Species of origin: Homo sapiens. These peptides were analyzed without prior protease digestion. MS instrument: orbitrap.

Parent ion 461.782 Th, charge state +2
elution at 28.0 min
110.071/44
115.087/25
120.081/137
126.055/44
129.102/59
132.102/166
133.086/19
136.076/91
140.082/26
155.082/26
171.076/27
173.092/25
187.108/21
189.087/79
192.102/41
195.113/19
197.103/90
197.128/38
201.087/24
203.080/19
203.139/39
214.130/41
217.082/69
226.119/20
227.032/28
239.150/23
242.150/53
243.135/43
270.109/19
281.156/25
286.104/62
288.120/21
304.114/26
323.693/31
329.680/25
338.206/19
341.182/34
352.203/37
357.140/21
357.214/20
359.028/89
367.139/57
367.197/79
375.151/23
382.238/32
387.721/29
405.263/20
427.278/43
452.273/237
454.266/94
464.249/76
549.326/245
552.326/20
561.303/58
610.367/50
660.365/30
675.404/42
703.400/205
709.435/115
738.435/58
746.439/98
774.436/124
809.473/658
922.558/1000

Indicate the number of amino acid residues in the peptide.
Peptide length = 9 residues.

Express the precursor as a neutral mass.
Taking the proton mass 1.00728 off the m/z and then multiplying by 2 gives 921.549 Da.

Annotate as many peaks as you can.
132.102 (y1) | 197.103 (b2-NH3) | 203.139 (y2) | 214.130 (b2) | 226.119 (int(PGA)) | 242.150 (y3-H2O) | 323.693 (b6-NH3^2+) | 352.203 (b7-NH3^2+) | 357.214 (y4) | 387.721 (b8-NH3^2+) | 452.273 (b4-NH3) | 454.266 (y5) | 549.326 (b5-NH3) | 610.367 (y6) | 703.400 (b7-NH3) | 709.435 (y7) | 774.436 (b8-NH3) | 922.558 (parent)

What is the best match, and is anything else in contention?
GRVRPPGAL
Confidence: 99%

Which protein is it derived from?
Polyamine-transporting ATPase 13A2 (ATP13A2, Q9NQ11), residues 988 to 996.

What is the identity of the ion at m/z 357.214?
The peak at m/z 357.214 is assigned to y4, which represents the last 4 residues (PGAL), charge 1+.